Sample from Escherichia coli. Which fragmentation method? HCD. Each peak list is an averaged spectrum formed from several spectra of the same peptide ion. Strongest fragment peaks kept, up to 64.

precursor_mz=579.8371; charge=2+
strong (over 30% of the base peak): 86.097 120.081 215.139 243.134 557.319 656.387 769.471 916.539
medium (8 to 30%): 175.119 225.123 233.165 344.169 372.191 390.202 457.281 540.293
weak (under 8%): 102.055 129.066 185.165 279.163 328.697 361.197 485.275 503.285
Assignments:
- y1, 175.119
- y2, 361.197
- y4, 557.319
- y4++, 279.163
- y5, 656.387
- y5++, 328.697
- y6, 769.471
- y7, 916.539
- b2, 243.134
- b3, 390.202
- b4, 503.285
- y2-NH3, 344.169
- y4-NH3, 540.293
- b2-H2O, 225.123
- b3-H2O, 372.191
- b4-H2O, 485.275
- a1, 102.055
- a2, 215.139
- int FIVP, 457.281
- L/I immonium, 86.097
- F immonium, 120.081
Leading candidate: ELFIVPVWR 99%
Formula: C58H87N13O12
Share of listed intensity explained: 95%
Backbone bonds with an ion: 6 of 8
Protein: Probable Ni/Fe-hydrogenase 1 B-type cytochrome subunit (hyaC, P0AAM1)
Residues: 90-98
Protein's organism: Escherichia coli
Order not shown by the fragments: E1-L2, P6-V7